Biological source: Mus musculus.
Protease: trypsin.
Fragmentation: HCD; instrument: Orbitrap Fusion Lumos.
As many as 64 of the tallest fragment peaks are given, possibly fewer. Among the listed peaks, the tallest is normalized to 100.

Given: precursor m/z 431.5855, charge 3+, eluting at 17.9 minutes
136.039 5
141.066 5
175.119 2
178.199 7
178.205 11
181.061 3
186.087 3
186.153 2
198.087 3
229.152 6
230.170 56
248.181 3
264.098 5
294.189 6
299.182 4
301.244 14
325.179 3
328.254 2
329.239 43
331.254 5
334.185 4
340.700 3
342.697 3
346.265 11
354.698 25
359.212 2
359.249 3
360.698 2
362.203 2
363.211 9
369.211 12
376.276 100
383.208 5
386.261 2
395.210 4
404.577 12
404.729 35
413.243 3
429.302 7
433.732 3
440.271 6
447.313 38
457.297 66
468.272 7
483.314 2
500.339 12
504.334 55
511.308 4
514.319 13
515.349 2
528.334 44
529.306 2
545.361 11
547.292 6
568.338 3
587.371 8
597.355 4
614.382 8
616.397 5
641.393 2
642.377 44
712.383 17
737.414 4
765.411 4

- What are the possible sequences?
  [TMT6plex]-VQANM[Oxidation]GAK[TMT6plex] [99%]

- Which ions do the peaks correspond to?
  186.087 [int AN], 230.170 [tag ion], 301.244 [a1+], 329.239 [b1+], 359.249 [y1-NH3+], 376.276 [y1+], 383.208 [y5++], 429.302 [a2+], 440.271 [b2-NH3+], 447.313 [y2+], 457.297 [b2+], 500.339 [a3+], 504.334 [y3+], 511.308 [b3-NH3+], 528.334 [b3+], 587.371 [y4-CH4SO+], 614.382 [a4+], 642.377 [b4+], 765.411 [y5+]

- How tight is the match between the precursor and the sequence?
  Referenced to the computed m/z of 431.5847, the error is +1.8 ppm.

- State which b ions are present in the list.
  b1, b2, b3 and b4.